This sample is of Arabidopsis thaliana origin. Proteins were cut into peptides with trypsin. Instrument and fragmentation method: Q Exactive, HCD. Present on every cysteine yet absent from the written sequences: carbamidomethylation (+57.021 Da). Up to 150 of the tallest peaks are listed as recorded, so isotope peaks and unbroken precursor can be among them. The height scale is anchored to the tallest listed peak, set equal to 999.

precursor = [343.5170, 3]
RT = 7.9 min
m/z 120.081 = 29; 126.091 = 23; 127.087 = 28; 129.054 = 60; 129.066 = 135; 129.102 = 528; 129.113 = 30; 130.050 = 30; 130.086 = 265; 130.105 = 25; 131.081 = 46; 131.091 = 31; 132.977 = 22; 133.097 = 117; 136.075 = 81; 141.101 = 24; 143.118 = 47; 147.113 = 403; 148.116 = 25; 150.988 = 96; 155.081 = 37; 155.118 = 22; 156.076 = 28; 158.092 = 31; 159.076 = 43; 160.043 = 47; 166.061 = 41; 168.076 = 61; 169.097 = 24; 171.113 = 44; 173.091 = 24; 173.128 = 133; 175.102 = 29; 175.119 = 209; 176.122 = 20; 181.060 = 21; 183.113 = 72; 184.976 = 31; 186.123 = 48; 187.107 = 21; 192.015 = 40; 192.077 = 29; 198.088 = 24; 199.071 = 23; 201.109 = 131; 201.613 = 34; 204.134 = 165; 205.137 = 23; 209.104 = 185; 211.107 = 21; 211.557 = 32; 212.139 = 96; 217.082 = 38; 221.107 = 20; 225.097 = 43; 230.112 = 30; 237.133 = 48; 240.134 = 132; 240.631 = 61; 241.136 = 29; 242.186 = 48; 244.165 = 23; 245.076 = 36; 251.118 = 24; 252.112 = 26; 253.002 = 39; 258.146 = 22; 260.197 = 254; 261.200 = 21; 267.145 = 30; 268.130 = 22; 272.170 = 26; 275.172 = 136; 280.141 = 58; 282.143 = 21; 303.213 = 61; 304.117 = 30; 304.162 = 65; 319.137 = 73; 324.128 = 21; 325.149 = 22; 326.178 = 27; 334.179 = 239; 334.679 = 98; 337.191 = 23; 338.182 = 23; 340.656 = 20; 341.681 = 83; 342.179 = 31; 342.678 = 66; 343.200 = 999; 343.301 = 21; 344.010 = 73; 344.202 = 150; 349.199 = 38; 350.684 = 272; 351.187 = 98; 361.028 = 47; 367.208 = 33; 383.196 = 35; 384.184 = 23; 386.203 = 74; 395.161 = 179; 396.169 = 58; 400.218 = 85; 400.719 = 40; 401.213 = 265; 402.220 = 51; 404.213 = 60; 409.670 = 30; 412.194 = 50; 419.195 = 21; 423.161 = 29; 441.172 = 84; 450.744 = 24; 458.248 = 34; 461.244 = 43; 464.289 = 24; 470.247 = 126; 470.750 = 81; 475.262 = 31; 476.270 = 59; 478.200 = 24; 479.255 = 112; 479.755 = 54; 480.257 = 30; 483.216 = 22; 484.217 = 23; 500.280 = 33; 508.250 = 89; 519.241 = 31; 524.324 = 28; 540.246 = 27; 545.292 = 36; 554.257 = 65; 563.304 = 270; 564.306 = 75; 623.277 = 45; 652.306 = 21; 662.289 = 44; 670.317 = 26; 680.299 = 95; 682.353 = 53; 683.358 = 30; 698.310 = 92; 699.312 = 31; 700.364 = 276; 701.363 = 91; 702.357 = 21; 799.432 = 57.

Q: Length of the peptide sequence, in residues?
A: Its length is 10 residues.

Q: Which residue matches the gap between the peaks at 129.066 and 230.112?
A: The residue matching the gap of 101.046 is threonine (T), residue mass 101.048.

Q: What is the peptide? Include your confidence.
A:
- AGTVHSSELK	almost certain, 99%

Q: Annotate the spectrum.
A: y_1 at 147.11; y_2 at 260.20; y_4 at 476.27; y_5 at 563.30; y_6 at 700.36; y_6++ at 350.68; y_7 at 799.43; y_7++ at 400.22; y_8++ at 450.74; y_9++ at 479.26; b_2 at 129.07; b_3 at 230.11; y_1-H2O at 129.10; y_1-NH3 at 130.09; y_2-H2O at 242.19; y_5-H2O at 545.29; y_6-H2O at 682.35; y_6-H2O++ at 341.68; y_9-H2O++ at 470.25; GTV-H2O internal at 240.13; GTV internal at 258.15; TVH internal at 338.18; HSSE internal at 441.17; y_1-NH3 iso1 at 131.09; y_1 iso1 at 148.12; GTV-H2O internal iso1 at 241.14; y_2 iso1 at 261.20; y_6-H2O++ iso1 at 342.18; y_6++ iso1 at 351.19; y_7++ iso1 at 400.72; y_9-H2O++ iso1 at 470.75; y_9++ iso1 at 479.76; y_9++ iso2 at 480.26; y_5 iso1 at 564.31; y_6-H2O iso1 at 683.36; y_6 iso1 at 701.36

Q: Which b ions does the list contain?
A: b2 and b3.

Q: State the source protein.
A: G-patch domain-containing protein (Q9FNN4), residues 271 to 280; it is shared, with other genes numbering 1.

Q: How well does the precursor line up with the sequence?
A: The deviation from the calculated m/z of 343.5172 is -0.6 ppm.

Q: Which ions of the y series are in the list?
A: y1, y2, y4, y5, y6, y7, y8 and y9.